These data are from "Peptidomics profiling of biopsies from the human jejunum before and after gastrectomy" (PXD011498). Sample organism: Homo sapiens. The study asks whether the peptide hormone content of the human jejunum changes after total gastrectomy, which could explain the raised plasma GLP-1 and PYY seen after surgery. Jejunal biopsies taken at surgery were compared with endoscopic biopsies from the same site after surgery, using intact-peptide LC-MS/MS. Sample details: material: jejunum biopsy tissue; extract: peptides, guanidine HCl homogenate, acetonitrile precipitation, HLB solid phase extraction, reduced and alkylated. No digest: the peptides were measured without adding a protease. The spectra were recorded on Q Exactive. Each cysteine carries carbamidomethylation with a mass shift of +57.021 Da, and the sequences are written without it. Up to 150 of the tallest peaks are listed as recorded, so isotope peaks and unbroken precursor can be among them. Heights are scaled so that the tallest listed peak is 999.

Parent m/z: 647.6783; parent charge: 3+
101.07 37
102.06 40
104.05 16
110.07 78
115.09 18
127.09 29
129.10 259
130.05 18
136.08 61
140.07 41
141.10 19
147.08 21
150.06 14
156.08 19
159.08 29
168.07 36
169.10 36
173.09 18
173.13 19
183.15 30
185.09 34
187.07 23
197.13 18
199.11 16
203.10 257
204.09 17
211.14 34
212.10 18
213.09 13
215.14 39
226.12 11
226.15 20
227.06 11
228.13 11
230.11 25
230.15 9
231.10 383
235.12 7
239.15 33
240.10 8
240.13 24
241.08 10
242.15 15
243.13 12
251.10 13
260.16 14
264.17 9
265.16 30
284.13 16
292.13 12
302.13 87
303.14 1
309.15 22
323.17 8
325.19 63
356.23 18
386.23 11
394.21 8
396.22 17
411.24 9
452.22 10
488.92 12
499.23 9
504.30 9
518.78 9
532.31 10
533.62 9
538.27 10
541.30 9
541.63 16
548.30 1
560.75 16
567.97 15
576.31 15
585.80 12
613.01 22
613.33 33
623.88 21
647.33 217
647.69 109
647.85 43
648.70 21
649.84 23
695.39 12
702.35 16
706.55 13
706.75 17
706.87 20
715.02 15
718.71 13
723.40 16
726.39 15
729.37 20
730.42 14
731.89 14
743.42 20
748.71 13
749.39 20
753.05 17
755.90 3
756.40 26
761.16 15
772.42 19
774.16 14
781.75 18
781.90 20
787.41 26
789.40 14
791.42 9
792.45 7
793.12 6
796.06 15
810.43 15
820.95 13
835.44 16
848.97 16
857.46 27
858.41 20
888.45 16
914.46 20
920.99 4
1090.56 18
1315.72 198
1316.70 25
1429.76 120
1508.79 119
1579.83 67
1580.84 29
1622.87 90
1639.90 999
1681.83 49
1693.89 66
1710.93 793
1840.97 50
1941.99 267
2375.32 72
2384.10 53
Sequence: TEAPLNPKANREKMTQI
Probability: 90%
Modified residues: none
Formula: C82H141N25O27S
Error: -1.0 ppm
Explained intensity: 55%
Cleavages seen: 8 of 16
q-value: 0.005
Neutral mass: 1940.013 Da
Order not shown by the fragments: T1-E2, P4-L5, P7-K8, A9-N10, E12-T15, Q16-I17
Identified fragments:
101.07	imm. Q
102.06	imm. E
104.05	imm. M
141.10	internal-AP-CO
169.10	internal-AP
183.15	internal-PL-CO
203.10	a2
211.14	internal-PL
212.10	internal-NP
213.09	b2-H2O
226.15	internal-PK
228.13	internal-LN
230.11	internal-TQ
231.10	b2
242.15	y2-H2O
243.13	y2-NH3
260.16	y2
284.13	b3-H2O
302.13	b3
303.14	b3+i
325.19	internal-PLN
396.22	internal-APLN
518.78	b10(2+)
649.84	y11-NH3(2+)
706.87	y12-NH3(2+)
749.39	y6
781.90	b14-H2O(2+)
888.45	y7-NH3
1090.56	y9
1315.72	y11
1429.76	y12
1622.87	y14-NH3
1639.90	y14
1693.89	y15-NH3
1710.93	y15